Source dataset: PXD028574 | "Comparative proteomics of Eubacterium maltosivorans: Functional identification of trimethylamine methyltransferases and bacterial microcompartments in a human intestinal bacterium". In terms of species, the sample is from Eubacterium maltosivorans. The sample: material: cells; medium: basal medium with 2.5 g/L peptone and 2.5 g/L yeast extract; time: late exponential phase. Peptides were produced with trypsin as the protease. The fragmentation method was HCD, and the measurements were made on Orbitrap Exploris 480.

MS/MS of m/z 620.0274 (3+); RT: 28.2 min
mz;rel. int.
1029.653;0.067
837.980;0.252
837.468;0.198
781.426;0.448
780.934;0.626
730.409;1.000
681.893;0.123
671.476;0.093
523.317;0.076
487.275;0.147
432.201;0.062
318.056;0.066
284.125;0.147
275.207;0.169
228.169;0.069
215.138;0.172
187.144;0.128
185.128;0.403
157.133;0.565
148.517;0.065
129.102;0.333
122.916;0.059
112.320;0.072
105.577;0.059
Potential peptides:
1) ALITPADFKDDAIIVKK | 0.90
PTMs: none | Monoisotopic mass: 1857.0612 Da | Mass error: -0.4 ppm | Backbone bonds with an ion: 5 of 16 | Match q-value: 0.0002
Ions assigned:
| m/z | ion |
|---|---|
| 129.102 | y1-H2O |
| 157.133 | a2 |
| 185.128 | b2 |
| 187.144 | internal IT-CO |
| 215.138 | internal IT |
| 228.169 | internal VK |
| 275.207 | y2 |
| 284.125 | internal PAD |
| 671.476 | y6 |
| 730.409 | y13++ |
| 780.934 | y14++ |
| 837.468 | y15++ |